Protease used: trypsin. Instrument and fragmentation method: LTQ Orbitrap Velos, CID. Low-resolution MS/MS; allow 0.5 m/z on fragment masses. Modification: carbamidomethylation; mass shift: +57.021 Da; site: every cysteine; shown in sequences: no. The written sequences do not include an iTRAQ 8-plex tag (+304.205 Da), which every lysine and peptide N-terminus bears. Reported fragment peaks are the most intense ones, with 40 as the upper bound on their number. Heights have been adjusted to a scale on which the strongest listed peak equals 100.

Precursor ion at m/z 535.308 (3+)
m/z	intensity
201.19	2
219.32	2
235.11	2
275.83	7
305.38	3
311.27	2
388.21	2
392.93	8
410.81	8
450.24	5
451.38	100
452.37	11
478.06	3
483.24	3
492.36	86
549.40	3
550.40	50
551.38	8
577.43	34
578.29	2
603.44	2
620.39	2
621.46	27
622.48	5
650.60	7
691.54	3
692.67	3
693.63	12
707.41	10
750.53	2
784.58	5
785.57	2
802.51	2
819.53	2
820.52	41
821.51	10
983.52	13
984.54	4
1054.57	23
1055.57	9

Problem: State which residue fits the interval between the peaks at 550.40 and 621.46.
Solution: The gap is 71.06, which matches alanine (A), residue mass 71.04.

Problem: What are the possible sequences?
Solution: GTDELYAVK
Match probability: 0.99
Not ruled out: -

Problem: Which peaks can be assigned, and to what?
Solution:
* 451.38 = y1+
* 550.40 = y2+
* 275.83 = y2++
* 621.46 = y3+
* 311.27 = y3++
* 784.58 = y4+
* 392.93 = y4++
* 707.41 = b4+
* 820.52 = b5+
* 410.81 = b5++
* 983.52 = b6+
* 492.36 = b6++
* 1054.57 = b7+
* 577.43 = b8++
* 603.44 = y3-H2O+
* 802.51 = b5-H2O+
* 483.24 = b6-H2O++
* 452.37 = y1+ isotope
* 551.38 = y2+ isotope
* 622.48 = y3+ isotope
* 785.57 = y4+ isotope
* 821.51 = b5+ isotope
* 984.54 = b6+ isotope
* 1055.57 = b7+ isotope